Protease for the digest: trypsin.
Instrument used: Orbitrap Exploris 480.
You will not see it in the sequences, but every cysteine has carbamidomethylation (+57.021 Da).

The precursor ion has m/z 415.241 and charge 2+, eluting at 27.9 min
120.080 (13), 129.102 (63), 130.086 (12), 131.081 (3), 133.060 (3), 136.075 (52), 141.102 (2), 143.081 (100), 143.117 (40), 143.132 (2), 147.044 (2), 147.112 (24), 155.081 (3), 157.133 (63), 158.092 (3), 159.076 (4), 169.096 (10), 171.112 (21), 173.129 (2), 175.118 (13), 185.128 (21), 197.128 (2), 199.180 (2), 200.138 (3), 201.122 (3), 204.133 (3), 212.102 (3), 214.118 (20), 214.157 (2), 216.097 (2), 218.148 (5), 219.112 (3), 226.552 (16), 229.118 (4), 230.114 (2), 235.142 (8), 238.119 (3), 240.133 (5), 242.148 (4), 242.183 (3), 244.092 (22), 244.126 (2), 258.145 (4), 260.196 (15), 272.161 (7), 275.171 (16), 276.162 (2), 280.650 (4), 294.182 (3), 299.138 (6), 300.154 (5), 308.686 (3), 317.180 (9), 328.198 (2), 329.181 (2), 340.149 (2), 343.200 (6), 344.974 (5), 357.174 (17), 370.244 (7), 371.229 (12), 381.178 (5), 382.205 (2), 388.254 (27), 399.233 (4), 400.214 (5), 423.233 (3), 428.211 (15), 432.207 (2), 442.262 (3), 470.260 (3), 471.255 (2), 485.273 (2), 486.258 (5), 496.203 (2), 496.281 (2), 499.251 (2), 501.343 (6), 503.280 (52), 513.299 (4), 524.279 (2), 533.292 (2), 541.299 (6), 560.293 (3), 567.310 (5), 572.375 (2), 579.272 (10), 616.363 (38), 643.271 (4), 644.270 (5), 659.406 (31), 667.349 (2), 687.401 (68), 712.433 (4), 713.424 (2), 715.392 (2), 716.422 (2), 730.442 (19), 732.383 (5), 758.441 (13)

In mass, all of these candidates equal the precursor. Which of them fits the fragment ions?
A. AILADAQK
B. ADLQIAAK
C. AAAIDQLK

Candidate C. Matched fragment ions of the b and y series: 4 for A, 6 for B and 10 for C.

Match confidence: almost certain
Explained peaks:
- y1, 147.112
- y2, 260.196
- y3, 388.254
- y4, 503.280
- y5, 616.363
- y5^2, 308.686
- y6, 687.401
- y7, 758.441
- b2, 143.081
- b3, 214.118
- y1-H2O, 129.102
- y1-NH3, 130.086
- y2-H2O, 242.183
- y3-H2O, 370.244
- y3-NH3, 371.229
- y4-H2O, 485.273
- y4-NH3, 486.258
- internal-AID, 300.154
- internal-IDQ, 357.174
- internal-AIDQ, 428.211
- internal-IDQL, 470.260
Looks chimeric with: VASAIIGAK (2+), giving b2 171.112, y2 218.148, b3 258.145, y3 275.171, b4 329.181, b5 442.262, y6 572.375, y7 659.406, y8 730.442